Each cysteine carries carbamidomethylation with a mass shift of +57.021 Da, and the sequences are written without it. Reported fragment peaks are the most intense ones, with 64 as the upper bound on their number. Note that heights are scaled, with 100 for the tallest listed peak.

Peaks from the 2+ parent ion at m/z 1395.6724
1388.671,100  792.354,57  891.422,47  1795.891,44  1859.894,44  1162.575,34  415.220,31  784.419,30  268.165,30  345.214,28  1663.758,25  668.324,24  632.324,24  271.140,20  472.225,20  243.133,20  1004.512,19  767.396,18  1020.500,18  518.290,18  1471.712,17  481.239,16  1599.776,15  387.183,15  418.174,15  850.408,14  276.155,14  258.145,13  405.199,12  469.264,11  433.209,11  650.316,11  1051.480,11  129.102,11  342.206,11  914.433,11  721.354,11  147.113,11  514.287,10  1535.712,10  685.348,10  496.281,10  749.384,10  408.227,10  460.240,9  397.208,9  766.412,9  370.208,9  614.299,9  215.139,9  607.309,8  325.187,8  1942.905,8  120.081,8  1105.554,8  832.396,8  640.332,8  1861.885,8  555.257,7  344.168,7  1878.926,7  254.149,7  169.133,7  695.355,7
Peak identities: y1 = 147.113; y2 = 276.155; y3 = 405.199; y5 = 632.324; y6 = 792.354; y7 = 891.422; y8 = 1004.512; y9 = 1105.554; y10 = 1162.575; y12 = 1388.671; y13 = 1535.712; y15 = 1663.758; y15^2 = 832.396; y17 = 1859.894; b4 = 415.220; b5 = 514.287; b7 = 685.348; b8 = 784.419; y1-H2O = 129.102; y2-H2O = 258.145; y3-H2O = 387.183; y13-CH4SO = 1471.712; y15-CH4SO = 1599.776; y17-CH4SO = 1795.891; b3-H2O = 268.165; b4-H2O = 397.208; b5-H2O = 496.281; b7-NH3 = 668.324; b8-H2O = 766.412; b8-NH3 = 767.396; b9-NH3 = 914.433; int(TL) = 215.139; int(LE) = 243.133; int(PVG) = 254.149; int(VGN) = 271.140; int(PVGA) = 325.187; int(VGNV) = 370.208; int(GNVM[Oxidation]) = 418.174; int(PVGAM[Oxidation]) = 472.225
Suggested sequence: ATLEVGNVM[Oxidation]PVGAM[Oxidation]PEGTIVCNLEEK
Certainty: almost certain
Chemical formula: C117H196N30O42S3; Matched intensity: 75%; Bond coverage: 17 of 25; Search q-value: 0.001; Protein match: Large ribosomal subunit protein uL2 (RpL8, Q95V39); Residues: 94-119; Species: Spodoptera frugiperda; Stretches of unproven order: A1-E4, G6-N7, P10-V11, G12-A13, P15-E16, N22-L23

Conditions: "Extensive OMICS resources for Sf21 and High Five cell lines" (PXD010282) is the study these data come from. The study's record names Spodoptera frugiperda and Trichoplusia ni. Sample conditions: strain: Sf21; material: cells; extract: tryptic peptides, high pH reversed-phase prefractionated; method: MaxQuant Andromeda peak list, HCD FTMS. The enzyme used for digestion was trypsin. Fragment m/z values are singly charged equivalents where a charge could be assigned, and as recorded otherwise.